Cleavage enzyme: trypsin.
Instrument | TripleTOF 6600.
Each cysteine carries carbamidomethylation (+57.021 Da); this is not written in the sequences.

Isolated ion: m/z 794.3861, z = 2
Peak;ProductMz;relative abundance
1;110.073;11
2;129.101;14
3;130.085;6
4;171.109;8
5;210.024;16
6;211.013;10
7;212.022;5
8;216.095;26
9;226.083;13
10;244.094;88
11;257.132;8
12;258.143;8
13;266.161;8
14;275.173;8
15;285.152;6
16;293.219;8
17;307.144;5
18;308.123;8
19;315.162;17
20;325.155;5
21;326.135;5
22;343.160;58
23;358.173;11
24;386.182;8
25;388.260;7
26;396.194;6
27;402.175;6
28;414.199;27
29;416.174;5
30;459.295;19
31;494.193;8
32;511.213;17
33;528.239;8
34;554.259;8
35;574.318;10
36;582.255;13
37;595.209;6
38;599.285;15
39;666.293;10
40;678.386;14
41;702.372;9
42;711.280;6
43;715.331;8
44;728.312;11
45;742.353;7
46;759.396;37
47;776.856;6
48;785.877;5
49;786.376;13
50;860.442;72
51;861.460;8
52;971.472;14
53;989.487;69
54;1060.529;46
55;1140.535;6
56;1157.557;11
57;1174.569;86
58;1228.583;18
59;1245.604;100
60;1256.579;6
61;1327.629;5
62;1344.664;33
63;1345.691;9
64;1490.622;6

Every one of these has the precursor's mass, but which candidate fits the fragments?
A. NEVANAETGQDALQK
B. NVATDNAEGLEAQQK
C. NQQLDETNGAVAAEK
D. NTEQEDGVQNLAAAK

A = NEVANAETGQDALQK.

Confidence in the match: secure
Fragment annotation: 1245.604 y12+; 244.094 b2+; 1174.569 y11+; 860.442 y8+; 989.487 y9+; 343.160 b3+; 1060.529 y10+; 759.396 y7+; 1344.664 y13+; 414.199 b4+; 216.095 a2+; 459.295 y4+; 1228.583 y12-NH3+; 511.213 b5-NH3+; 315.162 a3+; 599.285 b6+; 971.472 y9-H2O+; 129.101 y1-H2O+; 582.255 b6-NH3+; 226.083 b2-H2O+; 1157.557 y11-NH3+; 728.312 b7+; 574.318 y5+; 702.372 y6+; 275.173 y2+; 258.143 y2-NH3+; 528.239 b5+; 388.260 y3+; 130.085 y1-NH3+; 285.152 internal VAN; 711.280 b7-NH3+; 396.194 b4-H2O+; 1327.629 y13-NH3+; 785.877 precursor-NH3++; 325.155 b3-H2O+; 326.135 b3-NH3+; 416.174 internal NAET